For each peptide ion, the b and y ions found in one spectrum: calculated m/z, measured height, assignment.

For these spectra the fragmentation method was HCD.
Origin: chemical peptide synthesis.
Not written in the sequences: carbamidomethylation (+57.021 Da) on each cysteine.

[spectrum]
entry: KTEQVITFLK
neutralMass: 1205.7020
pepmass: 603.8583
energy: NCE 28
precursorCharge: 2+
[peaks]
1) 147.113 ... 425 y(1)
2) 230.150 ... 112 b(2)
3) 260.197 ... 262 y(2)
4) 359.193 ... 50 b(3)
5) 400.729 ... 75 b(7)++
6) 407.265 ... 150 y(3)
7) 487.251 ... 38 b(4)
8) 508.313 ... 312 y(4)
9) 530.805 ... 12 b(9)++
10) 586.320 ... 162 b(5)
11) 621.397 ... 238 y(5)
12) 699.404 ... 137 b(6)
13) 720.465 ... 175 y(6)
14) 800.451 ... 162 b(7)
15) 848.524 ... 200 y(7)
16) 947.520 ... 425 b(8)
17) 977.567 ... 562 y(8)
18) 1060.604 ... 413 b(9)
19) 1078.614 ... 1000 y(9)

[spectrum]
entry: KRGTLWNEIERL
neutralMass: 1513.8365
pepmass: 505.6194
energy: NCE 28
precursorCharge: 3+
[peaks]
1) 132.102 ... 205 y(1)
2) 265.668 ... 34 y(4)++
3) 278.682 ... 80 b(5)++
4) 288.203 ... 102 y(2)
5) 371.722 ... 557 b(6)++
6) 387.211 ... 91 y(6)++
7) 417.246 ... 636 y(3)
8) 428.743 ... 307 b(7)++
9) 480.251 ... 114 y(7)++
10) 493.264 ... 500 b(8)++
11) 530.330 ... 1000 y(4)
12) 549.806 ... 125 b(9)++
13) 556.357 ... 284 b(5)
14) 614.328 ... 57 b(10)++
15) 659.372 ... 761 y(5)
16) 693.878 ... 34 y(11)++
17) 742.436 ... 295 b(6)
18) 773.415 ... 773 y(6)
19) 856.479 ... 68 b(7)
20) 959.495 ... 34 y(7)
21) 985.521 ... 57 b(8)

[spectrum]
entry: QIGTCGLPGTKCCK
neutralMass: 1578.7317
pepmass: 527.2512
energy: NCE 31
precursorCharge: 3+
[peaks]
1) 147.113 ... 90 y(1)
2) 242.150 ... 60 b(2)
3) 299.171 ... 10 b(3)
4) 307.143 ... 50 y(2)
5) 348.662 ... 10 y(5)++
6) 377.173 ... 20 y(6)++
7) 425.699 ... 1000 y(7)++
8) 467.174 ... 70 y(3)
9) 482.241 ... 40 y(8)++
10) 510.752 ... 240 y(9)++
11) 590.767 ... 370 y(10)++
12) 595.269 ... 50 y(4)
13) 617.271 ... 40 b(6)
14) 641.291 ... 60 y(11)++
15) 669.802 ... 350 y(12)++
16) 696.317 ... 60 y(5)
17) 726.344 ... 60 y(13)++
18) 753.338 ... 160 y(6)
19) 850.391 ... 920 y(7)
20) 963.475 ... 20 y(8)
21) 1020.497 ... 40 y(9)
22) 1180.527 ... 10 y(10)

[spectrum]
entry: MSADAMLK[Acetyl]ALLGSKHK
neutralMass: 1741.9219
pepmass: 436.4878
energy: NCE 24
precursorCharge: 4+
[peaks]
1) 147.113 ... 30 y(1)
2) 219.080 ... 70 b(2)
3) 284.172 ... 40 y(2)
4) 290.117 ... 30 b(3)
5) 335.206 ... 40 y(6)++
6) 341.882 ... 140 y(9)+++
7) 379.577 ... 280 y(10)+++
8) 391.748 ... 80 y(7)++
9) 405.144 ... 80 b(4)
10) 423.257 ... 70 y(11)+++
11) 427.266 ... 470 y(8)++
12) 476.181 ... 310 b(5)
13) 512.319 ... 1000 y(9)++
14) 556.320 ... 180 y(5)
15) 568.861 ... 960 y(10)++
16) 607.221 ... 190 b(6)
17) 634.381 ... 140 y(11)++
18) 669.404 ... 190 y(6)
19) 669.900 ... 100 y(12)++
20) 720.305 ... 30 b(7)
21) 727.413 ... 300 y(13)++
22) 782.488 ... 100 y(7)
23) 853.525 ... 200 y(8)

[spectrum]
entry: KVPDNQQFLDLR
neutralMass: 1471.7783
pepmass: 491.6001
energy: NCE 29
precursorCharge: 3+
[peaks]
1) 175.119 ... 90 y(1)
2) 228.171 ... 280 b(2)
3) 258.661 ... 40 y(4)++
4) 277.650 ... 100 b(5)++
5) 288.203 ... 1000 y(2)
6) 325.223 ... 30 b(3)
7) 332.195 ... 50 y(5)++
8) 341.680 ... 180 b(6)++
9) 403.230 ... 440 y(3)
10) 405.709 ... 50 b(7)++
11) 440.250 ... 100 b(4)
12) 479.243 ... 30 b(8)++
13) 516.314 ... 620 y(4)
14) 554.293 ... 80 b(5)
15) 623.315 ... 170 y(10)++
16) 663.382 ... 940 y(5)
17) 682.352 ... 120 b(6)
18) 791.441 ... 260 y(6)
19) 810.410 ... 130 b(7)
20) 919.500 ... 20 y(7)
21) 957.479 ... 40 b(8)
22) 1033.542 ... 20 y(8)
23) 1148.569 ... 20 y(9)

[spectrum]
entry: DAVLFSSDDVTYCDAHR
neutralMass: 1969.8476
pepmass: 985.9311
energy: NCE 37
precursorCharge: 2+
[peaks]
1) 175.119 ... 330 y(1)
2) 187.071 ... 580 b(2)
3) 286.140 ... 1000 b(3)
4) 312.178 ... 100 y(2)
5) 383.215 ... 500 y(3)
6) 399.224 ... 120 b(4)
7) 498.242 ... 100 y(4)
8) 658.273 ... 120 y(5)
9) 821.336 ... 140 y(6)
10) 922.384 ... 310 y(7)
11) 1021.452 ... 250 y(8)
12) 1136.479 ... 160 y(9)
13) 1251.506 ... 110 y(10)
14) 1338.538 ... 180 y(11)
15) 1425.570 ... 330 y(12)
16) 1572.638 ... 160 y(13)

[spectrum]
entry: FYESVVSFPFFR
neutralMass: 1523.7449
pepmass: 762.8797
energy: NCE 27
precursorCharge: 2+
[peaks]
1) 175.119 ... 40 y(1)
2) 311.139 ... 330 b(2)
3) 322.187 ... 20 y(2)
4) 440.182 ... 140 b(3)
5) 469.256 ... 20 y(3)
6) 527.214 ... 100 b(4)
7) 566.309 ... 310 y(4)
8) 626.282 ... 70 b(5)
9) 713.377 ... 230 y(5)
10) 725.350 ... 20 b(6)
11) 800.409 ... 660 y(6)
12) 899.477 ... 1000 y(7)
13) 998.546 ... 190 y(8)
14) 1085.578 ... 380 y(9)
15) 1214.620 ... 370 y(10)
16) 1377.684 ... 20 y(11)

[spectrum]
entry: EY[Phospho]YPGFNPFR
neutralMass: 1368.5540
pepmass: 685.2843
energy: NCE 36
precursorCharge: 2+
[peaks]
1) 175.119 ... 90 y(1)
2) 322.187 ... 20 y(2)
3) 373.080 ... 250 b(2)
4) 417.716 ... 170 y(7)++
5) 419.240 ... 210 y(3)
6) 499.248 ... 20 y(8)++
7) 533.283 ... 130 y(4)
8) 536.143 ... 30 b(3)
9) 680.352 ... 90 y(5)
10) 737.373 ... 300 y(6)
11) 834.426 ... 1000 y(7)
12) 997.489 ... 130 y(8)

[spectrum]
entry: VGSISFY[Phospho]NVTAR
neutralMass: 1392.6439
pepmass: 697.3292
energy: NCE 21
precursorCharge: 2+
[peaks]
1) 157.097 ... 20 b(2)
2) 175.119 ... 40 y(1)
3) 244.129 ... 100 b(3)
4) 246.156 ... 70 y(2)
5) 347.204 ... 100 y(3)
6) 357.213 ... 230 b(4)
7) 444.245 ... 60 b(5)
8) 446.272 ... 30 y(4)
9) 519.226 ... 110 y(8)++
10) 560.315 ... 50 y(5)
11) 575.768 ... 190 y(9)++
12) 591.314 ... 30 b(6)
13) 619.284 ... 180 y(10)++
14) 647.795 ... 130 y(11)++
15) 803.345 ... 190 y(6)
16) 950.413 ... 280 y(7)
17) 1037.445 ... 1000 y(8)
18) 1047.455 ... 50 b(9)
19) 1148.502 ... 20 b(10)
20) 1150.529 ... 30 y(9)
21) 1219.539 ... 20 b(11)
22) 1294.583 ... 20 y(11)

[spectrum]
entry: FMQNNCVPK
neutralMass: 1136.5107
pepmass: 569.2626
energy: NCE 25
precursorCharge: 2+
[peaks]
1) 147.113 ... 90 y(1)
2) 244.166 ... 880 y(2)
3) 279.116 ... 290 b(2)
4) 343.234 ... 80 y(3)
5) 407.175 ... 110 b(3)
6) 430.208 ... 340 y(7)++
7) 495.728 ... 350 y(8)++
8) 503.265 ... 60 y(4)
9) 521.218 ... 40 b(4)
10) 617.308 ... 120 y(5)
11) 635.261 ... 40 b(5)
12) 731.350 ... 440 y(6)
13) 795.291 ... 40 b(6)
14) 859.409 ... 1000 y(7)
15) 894.360 ... 110 b(7)
16) 990.450 ... 110 y(8)

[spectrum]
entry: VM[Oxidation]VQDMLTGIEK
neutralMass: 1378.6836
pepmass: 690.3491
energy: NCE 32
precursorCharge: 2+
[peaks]
1) 147.113 ... 120 y(1)
2) 247.111 ... 1000 b(2)
3) 276.155 ... 140 y(2)
4) 346.180 ... 160 b(3)
5) 389.239 ... 50 y(3)
6) 446.261 ... 210 y(4)
7) 517.763 ... 20 y(9)++
8) 547.309 ... 260 y(5)
9) 567.297 ... 20 y(10)++
10) 589.265 ... 40 b(5)
11) 640.815 ... 40 y(11)++
12) 660.393 ... 150 y(6)
13) 720.305 ... 10 b(6)
14) 791.433 ... 150 y(7)
15) 906.460 ... 330 y(8)
16) 1034.519 ... 320 y(9)
17) 1133.587 ... 590 y(10)
18) 1280.622 ... 20 y(11)

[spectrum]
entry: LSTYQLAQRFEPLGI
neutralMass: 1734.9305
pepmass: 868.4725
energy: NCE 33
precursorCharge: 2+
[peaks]
1) 132.102 ... 40 y(1)
2) 189.123 ... 100 y(2)
3) 201.123 ... 100 b(2)
4) 302.171 ... 80 b(3)
5) 302.207 ... 150 y(3)
6) 399.260 ... 1000 y(4)
7) 465.234 ... 40 b(4)
8) 528.303 ... 30 y(5)
9) 531.291 ... 80 b(9)++
10) 593.293 ... 110 b(5)
11) 669.346 ... 40 b(11)++
12) 706.377 ... 50 b(6)
13) 717.872 ... 30 b(12)++
14) 777.414 ... 30 b(7)
15) 831.472 ... 200 y(7)
16) 905.473 ... 10 b(8)
17) 959.531 ... 250 y(8)
18) 1030.568 ... 710 y(9)
19) 1061.574 ... 150 b(9)
20) 1143.652 ... 560 y(10)
21) 1208.642 ... 90 b(10)
22) 1271.711 ... 320 y(11)
23) 1337.685 ... 810 b(11)
24) 1434.774 ... 110 y(12)
25) 1535.822 ... 30 y(13)
26) 1547.822 ... 20 b(13)
27) 1604.843 ... 20 b(14)
28) 1622.854 ... 20 y(14)

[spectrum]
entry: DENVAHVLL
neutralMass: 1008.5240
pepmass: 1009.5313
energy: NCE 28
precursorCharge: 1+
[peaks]
1) 245.077 ... 10 b(2)
2) 359.120 ... 60 b(3)
3) 458.188 ... 90 b(4)
4) 481.313 ... 230 y(4)
5) 529.225 ... 120 b(5)
6) 552.350 ... 90 y(5)
7) 651.419 ... 20 y(6)
8) 666.284 ... 800 b(6)
9) 765.353 ... 1000 b(7)
10) 878.437 ... 470 b(8)
11) 894.504 ... 20 y(8)

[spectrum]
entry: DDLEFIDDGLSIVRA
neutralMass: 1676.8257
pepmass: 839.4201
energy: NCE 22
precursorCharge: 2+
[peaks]
1) 231.061 ... 80 b(2)
2) 246.156 ... 440 y(2)
3) 344.145 ... 500 b(3)
4) 345.224 ... 350 y(3)
5) 458.309 ... 210 y(4)
6) 473.188 ... 840 b(4)
7) 545.341 ... 580 y(5)
8) 603.330 ... 60 y(11)++
9) 620.256 ... 720 b(5)
10) 658.425 ... 80 y(6)
11) 667.851 ... 100 y(12)++
12) 715.446 ... 220 y(7)
13) 724.393 ... 110 y(13)++
14) 733.340 ... 420 b(6)
15) 794.896 ... 90 b(14)++
16) 830.473 ... 240 y(8)
17) 848.367 ... 60 b(7)
18) 945.500 ... 1000 y(9)
19) 963.394 ... 50 b(8)
20) 1020.416 ... 80 b(9)
21) 1058.584 ... 630 y(10)
22) 1133.500 ... 120 b(10)
23) 1205.652 ... 590 y(11)
24) 1220.532 ... 50 b(11)
25) 1333.616 ... 10 b(12)
26) 1334.695 ... 150 y(12)
27) 1432.684 ... 50 b(13)